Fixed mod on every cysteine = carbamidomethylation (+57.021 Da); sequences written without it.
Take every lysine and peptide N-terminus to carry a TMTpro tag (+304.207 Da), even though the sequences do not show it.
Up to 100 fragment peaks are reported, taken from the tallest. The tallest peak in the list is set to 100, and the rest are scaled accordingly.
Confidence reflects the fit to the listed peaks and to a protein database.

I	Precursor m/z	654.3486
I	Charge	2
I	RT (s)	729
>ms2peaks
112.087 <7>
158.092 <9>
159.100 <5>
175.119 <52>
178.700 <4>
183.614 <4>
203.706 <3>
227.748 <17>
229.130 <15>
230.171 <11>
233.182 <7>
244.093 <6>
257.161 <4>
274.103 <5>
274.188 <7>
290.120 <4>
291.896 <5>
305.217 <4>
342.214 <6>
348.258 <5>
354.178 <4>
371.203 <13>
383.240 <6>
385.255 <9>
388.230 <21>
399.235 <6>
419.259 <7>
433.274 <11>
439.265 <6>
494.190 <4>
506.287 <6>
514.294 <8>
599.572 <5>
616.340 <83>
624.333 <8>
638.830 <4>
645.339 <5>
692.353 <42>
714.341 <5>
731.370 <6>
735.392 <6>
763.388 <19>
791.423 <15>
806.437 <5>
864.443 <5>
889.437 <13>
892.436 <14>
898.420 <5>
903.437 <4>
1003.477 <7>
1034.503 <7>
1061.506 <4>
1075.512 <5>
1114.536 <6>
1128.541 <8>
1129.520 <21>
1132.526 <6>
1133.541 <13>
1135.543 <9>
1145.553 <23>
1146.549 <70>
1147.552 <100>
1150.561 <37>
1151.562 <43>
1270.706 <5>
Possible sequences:
1. NSADVENVR: almost certain
Molecular formula: C47[13C]7H91N15[15N]2O20; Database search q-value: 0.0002; Protein match: Transmembrane protein 131 (TMEM131, Q92545); Location: 1228-1236; Organism: Homo sapiens; Neutral mass: 1306.683 Da
What each peak is:
- immonium R-NH3, 112.087
- y1-NH3, 158.092
- y1, 175.119
- y2-NH3, 257.161
- internal-SAD, 274.103
- y2, 274.188
- y3-NH3, 371.203
- y3, 388.230
- b1, 419.259
- b2, 506.287
- y5, 616.340
- precursor-H2O++, 645.339
- b4, 692.353
- y6-NH3, 714.341
- y6, 731.370
- b5, 791.423
- y8, 889.437
- b6-NH3, 903.437
- b7, 1034.503

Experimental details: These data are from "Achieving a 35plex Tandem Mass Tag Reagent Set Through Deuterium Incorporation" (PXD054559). This sample is of Homo sapiens origin. Recorded for this sample: material: cells. The proteins were cleaved with trypsin. Ion dissociation was performed by HCD.